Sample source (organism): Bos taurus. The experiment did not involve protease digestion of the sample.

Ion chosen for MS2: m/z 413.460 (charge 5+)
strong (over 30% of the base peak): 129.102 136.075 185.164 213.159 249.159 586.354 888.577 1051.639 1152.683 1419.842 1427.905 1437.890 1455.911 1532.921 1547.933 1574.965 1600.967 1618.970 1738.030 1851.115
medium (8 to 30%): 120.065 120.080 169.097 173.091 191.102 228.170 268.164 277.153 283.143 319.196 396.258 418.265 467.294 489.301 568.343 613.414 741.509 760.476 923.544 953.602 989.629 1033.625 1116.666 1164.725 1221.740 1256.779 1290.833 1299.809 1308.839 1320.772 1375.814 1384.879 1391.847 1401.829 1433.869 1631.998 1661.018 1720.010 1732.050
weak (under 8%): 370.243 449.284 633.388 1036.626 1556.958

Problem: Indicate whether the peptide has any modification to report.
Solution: No modification to report.

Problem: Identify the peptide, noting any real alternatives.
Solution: IVLYFKLRSKKTPAVKAT (confidence 0.99)

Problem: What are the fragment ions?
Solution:
120.065 → y1
120.080 → immonium F
136.075 → immonium Y
173.091 → y2-H2O
185.164 → a2
191.102 → y2
213.159 → b2
268.164 → internal PAV
319.196 → y3
370.243 → internal AVKA
396.258 → internal PAVK
418.265 → y4
467.294 → internal PAVKA
489.301 → b4
568.343 → y6-H2O
586.354 → y6
1299.809 → y12
1427.905 → y13
1556.958 → b13-H2O
1574.965 → b13
1720.010 → y15-H2O
1738.030 → y15
1851.115 → y16